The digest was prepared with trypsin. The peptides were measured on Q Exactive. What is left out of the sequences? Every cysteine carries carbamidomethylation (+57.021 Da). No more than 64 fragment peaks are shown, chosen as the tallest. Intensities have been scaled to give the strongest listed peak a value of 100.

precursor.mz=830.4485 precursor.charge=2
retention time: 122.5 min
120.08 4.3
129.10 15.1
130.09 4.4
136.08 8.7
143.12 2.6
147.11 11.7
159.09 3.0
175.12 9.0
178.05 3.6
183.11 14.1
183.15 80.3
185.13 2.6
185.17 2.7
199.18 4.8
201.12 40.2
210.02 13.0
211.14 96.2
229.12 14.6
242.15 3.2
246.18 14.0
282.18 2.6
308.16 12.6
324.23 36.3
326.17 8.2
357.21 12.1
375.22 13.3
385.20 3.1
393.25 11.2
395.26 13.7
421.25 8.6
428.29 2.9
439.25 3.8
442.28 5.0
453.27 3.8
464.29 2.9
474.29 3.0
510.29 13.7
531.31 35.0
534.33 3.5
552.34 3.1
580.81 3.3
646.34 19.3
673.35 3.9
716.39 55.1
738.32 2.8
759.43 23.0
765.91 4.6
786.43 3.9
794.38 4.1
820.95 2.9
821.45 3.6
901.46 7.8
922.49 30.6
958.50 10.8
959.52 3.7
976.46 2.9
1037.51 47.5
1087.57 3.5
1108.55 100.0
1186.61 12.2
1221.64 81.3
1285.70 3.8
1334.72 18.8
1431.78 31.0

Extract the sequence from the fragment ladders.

The precursor has m/z 830.4485 and charge 2+, which gives a neutral mass of 1658.882 Da.

The y series is read from the C-terminus and starts from water plus a proton (19.018):
y1 147.11: +128.09 = K
y2 246.18: +99.07 = V
y3 375.22: +129.04 = E
y4 474.29: +99.07 = V
y5 531.31: +57.02 = G
y6 646.34: +115.03 = D
y7 759.43: +113.09 = L/I
y8 922.49: +163.06 = Y
y9 1037.51: +115.02 = D
y10 1108.55: +71.04 = A
y11 1221.64: +113.09 = L/I
y12 1334.72: +113.08 = L/I
y13 1431.78: +97.06 = P
Step from the last y ion to MH+: 228.11 = a gap consistent with D + L/I, or E + V, or M + P

b series read N-terminus first; origin at a proton (1.007):
b2 229.12: +228.11 = a gap consistent with D + L/I, or E + V, or M + P
b3 326.17: +97.05 = P
b4 439.25: +113.08 = L/I
b5 552.34: +113.09 = L/I
b? 901.46: +349.12 = a gap, not read here
b? 1186.61: +285.15 = a gap consistent with E + R, or V + W

These singly charged ions give only part of the sequence: <gap 228.11>PLLADYLDGVEVK. Read L as L or I.

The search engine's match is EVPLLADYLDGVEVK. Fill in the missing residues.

EV accounts for the 228.11 gap (calc. 228.111).
Peptide mass: 1658.877 Da (calculated).

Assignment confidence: 0.99
Peak labels:
mz,ion
147.11,y1
246.18,y2
375.22,y3
474.29,y4
531.31,y5
646.34,y6
759.43,y7
922.49,y8
1037.51,y9
1108.55,y10
1221.64,y11
1334.72,y12
1431.78,y13
716.39,y13^2
765.91,y14^2
229.12,b2
326.17,b3
439.25,b4
552.34,b5
901.46,b8
1186.61,b11
129.10,y1-18
130.09,y1-17
357.21,y3-18
308.16,b3-18
421.25,b4-18
534.33,b5-18
201.12,a2
821.45,p-18^2
183.15,PL-28 internal
185.13,LA internal
211.14,PL internal
324.23,PLL internal
385.20,LDGV internal
395.26,PLLA internal
510.29,PLLAD internal
673.35,PLLADY internal
136.08,immonium Y